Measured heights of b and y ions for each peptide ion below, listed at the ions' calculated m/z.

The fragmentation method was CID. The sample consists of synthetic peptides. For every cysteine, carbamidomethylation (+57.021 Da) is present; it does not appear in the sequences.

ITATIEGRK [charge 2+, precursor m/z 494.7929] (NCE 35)
147.113 5 y(1)
215.139 17 b(2)
286.176 3 b(3)
301.685 4 y(5)^2
303.214 2 y(2)
352.208 10 y(6)^2
360.235 36 y(3)
387.224 11 b(4)
387.727 98 y(7)^2
421.740 4 b(8)^2
438.251 100 y(8)^2
489.278 32 y(4)
602.362 39 y(5)
629.350 4 b(6)
686.372 1 b(7)
703.410 42 y(6)
774.447 62 y(7)
842.473 12 b(8)
875.495 10 y(8)

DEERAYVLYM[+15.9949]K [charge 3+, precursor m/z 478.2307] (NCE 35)
229.109 3 y(3)^2
245.077 13 b(2)
265.614 1 b(4)^2
285.651 29 y(4)^2
294.148 3 y(2)
301.132 3 b(5)^2
335.186 20 y(5)^2
374.119 13 b(3)
382.664 29 b(6)^2
416.717 10 y(6)^2
432.198 56 b(7)^2
452.236 2 y(7)^2
457.212 78 y(3)
488.740 17 b(8)^2
530.221 12 b(4)
570.296 100 y(4)
594.808 93 y(9)^2
601.258 14 b(5)
643.790 5 b(10)^2
659.329 4 y(10)^2
669.364 40 y(5)
764.321 31 b(6)
832.427 3 y(6)
863.389 27 b(7)

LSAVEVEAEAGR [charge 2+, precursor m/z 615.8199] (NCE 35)
175.119 2 y(1)
201.123 3 b(2)
232.140 11 y(2)
272.160 9 b(3)
303.178 18 y(3)
371.229 20 b(4)
430.709 1 y(8)^2
432.220 29 y(4)
480.243 2 y(9)^2
500.271 23 b(5)
503.257 38 y(5)
515.762 7 y(10)^2
559.278 4 y(11)^2
599.340 27 b(6)
632.300 60 y(6)
728.383 17 b(7)
731.368 67 y(7)
799.420 16 b(8)
860.411 100 y(8)
928.462 13 b(9)
959.479 24 y(9)
999.499 14 b(10)
1030.516 20 y(10)
1056.521 4 b(11)
1117.548 3 y(11)

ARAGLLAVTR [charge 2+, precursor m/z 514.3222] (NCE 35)
175.119 23 y(1)
228.146 17 b(2)
276.167 8 y(2)
299.183 3 b(3)
327.208 3 b(7)^2
356.204 2 b(4)
375.235 10 y(3)
376.742 2 b(8)^2
427.266 7 b(9)^2
446.272 27 y(4)
469.288 5 b(5)
478.804 9 y(9)^2
559.356 35 y(5)
582.372 14 b(6)
653.409 44 b(7)
672.440 10 y(6)
729.462 34 y(7)
752.478 48 b(8)
800.499 100 y(8)
853.525 27 b(9)

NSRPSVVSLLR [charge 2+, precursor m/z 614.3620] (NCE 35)
175.119 12 y(1)
271.638 35 b(5)^2
358.183 18 b(3)
414.222 12 b(8)^2
435.774 6 y(8)^2
488.319 18 y(4)
513.825 6 y(9)^2
542.268 6 b(5)
587.388 24 y(5)
641.337 29 b(6)
686.456 12 y(6)
740.405 59 b(7)
827.437 29 b(8)
870.541 65 y(8)
940.521 65 b(9)
1026.642 18 y(9)
1053.605 100 b(10)

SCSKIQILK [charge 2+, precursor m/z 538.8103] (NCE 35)
248.070 18 b(2)
260.197 18 y(2)
335.102 8 b(3)
352.673 1 b(6)^2
371.763 3 y(6)^2
373.281 10 y(3)
409.215 8 b(7)^2
415.279 8 y(7)^2
463.197 5 b(4)
465.758 3 b(8)^2
495.294 25 y(8)^2
501.340 22 y(4)
576.281 13 b(5)
614.424 42 y(5)
704.340 15 b(6)
742.519 25 y(6)
817.424 51 b(7)
829.551 100 y(7)
930.508 53 b(8)

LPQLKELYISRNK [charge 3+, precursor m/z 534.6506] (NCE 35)
309.190 9 y(5)^2
390.722 9 y(6)^2
447.264 18 y(7)^2
452.287 9 b(4)
493.289 14 b(8)^2
504.289 45 y(4)
511.785 14 y(8)^2
549.832 9 b(9)^2
575.833 9 y(9)^2
580.382 5 b(5)
617.373 32 y(5)
632.375 45 y(10)^2
671.398 9 b(11)^2
696.404 73 y(11)^2
709.424 27 b(6)
728.420 23 b(12)^2
744.930 100 y(12)^2
780.436 9 y(6)
822.508 9 b(7)
985.572 9 b(8)

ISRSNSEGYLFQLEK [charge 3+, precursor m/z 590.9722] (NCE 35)
259.153 1 y(4)^2
276.155 7 y(2)
332.687 4 y(5)^2
357.224 1 b(3)
387.691 12 b(7)^2
389.239 27 y(3)
416.201 5 b(8)^2
444.257 1 b(4)
470.761 12 y(7)^2
497.733 41 b(9)^2
499.271 20 y(8)^2
517.298 18 y(4)
554.275 64 b(10)^2
558.299 6 b(5)
563.793 7 y(9)^2
627.809 11 b(11)^2
645.331 4 b(6)
664.366 100 y(5)
691.839 10 b(12)^2
707.846 1 y(12)^2
748.381 44 b(13)^2
774.374 19 b(7)
777.451 56 y(6)
785.897 3 y(13)^2
812.902 46 b(14)^2
829.413 4 y(14)^2
831.396 11 b(8)
940.514 6 y(7)
994.459 18 b(9)
997.535 25 y(8)
1107.543 4 b(10)

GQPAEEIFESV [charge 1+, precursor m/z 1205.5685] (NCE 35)
483.220 2 b(5)
594.313 4 y(5)
612.262 8 b(6)
723.356 3 y(6)
725.346 40 b(7)
852.399 3 y(7)
872.415 42 b(8)
1001.457 100 b(9)
1020.488 68 y(9)
1088.490 74 b(10)

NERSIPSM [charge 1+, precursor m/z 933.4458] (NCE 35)
334.143 11 y(3)
400.194 37 b(3)
447.227 3 y(4)
487.226 28 b(4)
600.310 37 b(5)
690.360 100 y(6)
697.363 2 b(6)
784.395 74 b(7)
819.403 10 y(7)

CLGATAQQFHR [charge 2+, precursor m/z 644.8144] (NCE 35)
274.122 16 b(2)
312.178 26 y(2)
331.143 50 b(3)
393.704 4 y(6)^2
402.181 16 b(4)
444.228 10 y(7)^2
459.246 36 y(3)
479.746 8 y(8)^2
503.228 8 b(5)
508.257 65 y(9)^2
564.799 13 y(10)^2
574.265 6 b(6)
587.305 37 y(4)
702.324 7 b(7)
715.363 46 y(5)
786.401 66 y(6)
830.383 9 b(8)
887.448 96 y(7)
958.485 19 y(8)
977.451 8 b(9)
1015.507 100 y(9)
1114.510 30 b(10)

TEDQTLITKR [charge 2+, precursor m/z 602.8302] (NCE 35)
175.119 4 y(1)
231.098 12 b(2)
303.214 5 y(2)
346.124 10 b(3)
366.242 1 y(6)^2
404.262 35 y(3)
430.272 20 y(7)^2
474.183 5 b(4)
487.785 100 y(8)^2
517.346 40 y(4)
552.306 10 y(9)^2
575.231 9 b(5)
630.430 26 y(5)
688.315 6 b(6)
731.477 36 y(6)
801.399 6 b(7)
859.536 18 y(7)
902.447 1 b(8)
974.563 45 y(8)
1030.542 1 b(9)

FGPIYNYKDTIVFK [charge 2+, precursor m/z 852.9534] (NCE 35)
294.181 12 y(2)
302.150 3 b(3)
393.250 9 y(3)
415.234 4 b(4)
506.334 3 y(4)
578.297 7 b(5)
600.290 2 b(10)^2
607.381 23 y(5)
645.840 14 y(10)^2
656.832 1 b(11)^2
692.340 5 b(6)
702.382 3 y(11)^2
706.366 2 b(12)^2
722.408 13 y(6)
750.909 100 y(12)^2
779.419 33 y(13)^2
983.499 4 b(8)
1013.567 22 y(8)
1098.526 17 b(9)
1127.609 47 y(9)
1199.573 4 b(10)
1290.673 45 y(10)
1312.657 11 b(11)
1403.757 4 y(11)
1411.726 26 b(12)
1500.810 1 y(12)
1558.794 7 b(13)

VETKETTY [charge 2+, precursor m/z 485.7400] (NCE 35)
182.081 24 y(1)
229.118 38 b(2)
229.634 5 b(4)^2
283.129 6 y(2)
330.166 4 b(3)
371.685 4 y(6)^2
384.177 2 y(3)
395.203 8 b(7)^2
436.206 3 y(7)^2
458.261 8 b(4)
513.219 1 y(4)
587.304 2 b(5)
641.314 7 y(5)
688.351 6 b(6)
742.362 100 y(6)
789.399 30 b(7)
871.404 7 y(7)